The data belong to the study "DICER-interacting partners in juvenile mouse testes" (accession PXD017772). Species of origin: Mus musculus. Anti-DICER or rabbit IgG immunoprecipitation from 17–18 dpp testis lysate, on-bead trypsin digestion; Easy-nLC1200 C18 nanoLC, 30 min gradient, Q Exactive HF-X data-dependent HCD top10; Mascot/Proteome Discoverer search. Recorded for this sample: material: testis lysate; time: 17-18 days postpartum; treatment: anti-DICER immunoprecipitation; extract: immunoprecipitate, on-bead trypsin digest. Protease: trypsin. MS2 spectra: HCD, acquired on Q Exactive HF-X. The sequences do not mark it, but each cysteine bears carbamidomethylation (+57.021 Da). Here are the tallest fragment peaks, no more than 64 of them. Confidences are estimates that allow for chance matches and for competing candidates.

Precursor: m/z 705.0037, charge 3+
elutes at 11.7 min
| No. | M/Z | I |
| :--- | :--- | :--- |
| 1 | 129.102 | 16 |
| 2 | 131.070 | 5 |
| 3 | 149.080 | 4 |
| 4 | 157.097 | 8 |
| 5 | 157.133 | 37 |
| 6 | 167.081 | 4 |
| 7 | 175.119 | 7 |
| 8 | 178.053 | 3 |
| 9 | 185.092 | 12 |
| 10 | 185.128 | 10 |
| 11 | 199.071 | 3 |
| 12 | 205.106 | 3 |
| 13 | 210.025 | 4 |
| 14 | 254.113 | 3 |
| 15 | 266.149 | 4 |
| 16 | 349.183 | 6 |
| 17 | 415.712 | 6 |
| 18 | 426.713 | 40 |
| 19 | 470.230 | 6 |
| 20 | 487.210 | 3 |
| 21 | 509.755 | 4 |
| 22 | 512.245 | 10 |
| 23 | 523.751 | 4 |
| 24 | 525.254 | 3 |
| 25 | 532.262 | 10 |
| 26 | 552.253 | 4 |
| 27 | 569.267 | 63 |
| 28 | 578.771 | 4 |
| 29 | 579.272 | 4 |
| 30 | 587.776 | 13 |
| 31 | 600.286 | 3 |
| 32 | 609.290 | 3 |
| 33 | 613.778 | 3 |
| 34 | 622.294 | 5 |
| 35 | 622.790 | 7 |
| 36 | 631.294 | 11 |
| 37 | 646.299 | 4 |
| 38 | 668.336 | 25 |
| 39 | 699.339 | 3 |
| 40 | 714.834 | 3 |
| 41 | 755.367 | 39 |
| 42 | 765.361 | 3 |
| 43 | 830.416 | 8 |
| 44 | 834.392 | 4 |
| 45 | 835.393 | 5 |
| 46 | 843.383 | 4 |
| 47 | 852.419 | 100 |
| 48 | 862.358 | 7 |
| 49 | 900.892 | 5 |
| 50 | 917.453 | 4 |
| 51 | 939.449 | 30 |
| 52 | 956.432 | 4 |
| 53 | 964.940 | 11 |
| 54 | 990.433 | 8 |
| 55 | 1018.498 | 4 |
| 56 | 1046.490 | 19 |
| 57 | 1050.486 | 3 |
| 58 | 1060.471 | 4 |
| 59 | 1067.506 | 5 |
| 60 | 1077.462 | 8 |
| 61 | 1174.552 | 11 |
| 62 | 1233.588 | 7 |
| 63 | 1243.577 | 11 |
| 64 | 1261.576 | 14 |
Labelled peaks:
ion	m/z
y1 +R	175.119
y3 +SS	349.183
y4 +Y	512.245
y5 +G	569.267
y6 +V	668.336
y7 +S	755.367
y8 +P	852.419
y8++	426.713
y9 +S	939.449
y9++	470.230
y10 +Q	1067.506
y15++	843.383
y16++ +D	900.892
y17++ +K	964.940
b2 +AL	185.128
b7	830.416
b7++	415.712
b8 +S	917.453
b9 +E	1046.490
b9++	523.751
b10 +Q	1174.552
b10++	587.776
b11 +S	1261.576
b11++	631.294
y8-NH3	835.393
y10-NH3	1050.486
y10-H2O++	525.254
y17-NH3++	956.432
b10-H2O++	578.771
b11-H2O	1243.577
b11-H2O++	622.294
a2	157.133
a9	1018.498
a11	1233.588
internal VG-CO	129.102
internal VG	157.097
internal SP-H2O	167.081
internal SP	185.092
b10-H2O++ isotope	579.272
Candidate: ALKDRMDSEQSPSVGYSSR - almost certain, 99%
Modifications: none
Calculated mass: 2111.9906 Da
Intensity explained: 84%
Stretches of unproven order: A1-L2, R5-D7